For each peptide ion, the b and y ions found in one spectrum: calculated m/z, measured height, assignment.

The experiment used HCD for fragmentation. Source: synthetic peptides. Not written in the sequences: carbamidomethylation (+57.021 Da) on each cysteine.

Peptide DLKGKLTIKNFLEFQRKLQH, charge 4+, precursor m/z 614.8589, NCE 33
156.077	100	y1
229.118	9	b2
284.135	3	y2
397.219	2	y3
478.775	4	y7++
499.324	4	b9++
529.963	5	y12+++
543.296	4	y8++
556.345	2	b10++
599.838	7	y9++
639.035	2	y15+++
673.372	9	y10++
681.734	3	y16+++
700.741	16	y17+++
730.394	21	y11++
743.439	19	y18+++
767.786	2	b19+++
794.441	12	y12++
850.983	3	y13++
901.507	3	y14++
1085.585	2	y8

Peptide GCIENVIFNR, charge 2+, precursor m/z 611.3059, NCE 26
175.119	7	y1
218.059	82	b2
289.162	16	y2
331.143	22	b3
436.230	57	y3
460.186	9	b4
502.780	5	y8++
549.314	90	y4
574.229	4	b5
582.795	3	y9++
648.383	27	y5
673.297	17	b6
762.426	64	y6
786.381	4	b7
891.468	100	y7
933.450	1	b8
1004.552	56	y8

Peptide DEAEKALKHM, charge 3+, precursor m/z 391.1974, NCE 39
150.058	22	y1
245.077	27	b2
264.652	1	y4++
287.117	100	y2
300.170	3	y5++
316.114	4	b3
364.218	13	y6++
415.212	18	y3
428.739	5	y7++
464.258	8	y8++
528.296	10	y4
528.779	3	y9++
599.333	21	y5
644.289	2	b6
727.428	10	y6
856.471	2	y7

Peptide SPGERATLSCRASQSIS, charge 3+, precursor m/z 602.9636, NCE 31
106.050	11	y1
185.092	4	b2
219.134	5	y2
350.175	1	b7++
406.717	2	b8++
521.257	1	y5
530.248	7	b10++
598.294	1	b6
608.299	3	b11++
643.817	2	b12++
687.333	7	b13++
699.342	2	b7
718.867	6	y13++
751.362	34	b14++
794.878	100	b15++
811.899	3	y15++
851.420	16	b16++

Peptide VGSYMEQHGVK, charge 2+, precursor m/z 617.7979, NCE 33
147.113	49	y1
157.097	41	b2
244.129	34	b3
246.181	8	y2
303.203	26	y3
407.193	7	b4
414.705	15	y7++
440.262	32	y4
496.237	30	y8++
539.753	42	y9++
568.264	48	y10++
697.363	58	y6
828.403	100	y7
932.393	13	b8
989.415	22	b9
991.467	25	y8
1078.499	21	y9
1135.520	40	y10

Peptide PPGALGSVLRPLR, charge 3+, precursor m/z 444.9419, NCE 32
175.119	5	y1
195.113	1	b2
252.134	1	b3
271.182	1	y4++
323.171	1	b4
327.724	1	y5++
385.256	5	y3
420.774	1	y7++
449.285	8	y8++
505.827	8	y9++
541.346	10	y10++
569.856	64	y11++
579.853	1	b12++
580.309	1	b7
618.383	100	y12++
654.441	1	y5
679.377	1	b8
753.509	1	y6
897.563	1	y8
1010.647	1	y9
1138.705	1	y11

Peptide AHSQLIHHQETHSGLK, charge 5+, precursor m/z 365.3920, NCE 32
147.113	36	y1
181.108	22	y5+++
202.629	1	y4++
209.103	100	b2
260.197	8	y2
271.158	9	y5++
296.135	28	b3
317.218	21	y3
321.682	8	y6++
346.177	5	y9+++
391.863	23	y10+++
404.250	38	y4
424.194	26	b4
428.214	1	b11+++
429.558	5	y11+++
450.233	2	y8++
467.253	2	y12+++
518.762	20	y9++
537.278	12	b5
541.309	12	y5
587.292	6	y10++
642.357	7	y6
650.362	1	b6
771.400	9	y7
899.458	8	y8
1036.517	2	y9

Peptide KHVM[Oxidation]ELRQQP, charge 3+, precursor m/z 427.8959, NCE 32
116.071	100	y1
256.636	4	b4++
266.161	16	b2
321.157	4	b5++
365.230	14	b3
455.750	19	b7++
512.265	12	b4
519.779	39	b8++
528.289	41	y4
583.809	20	b9++
641.308	5	b5
754.392	3	b6
770.416	4	y6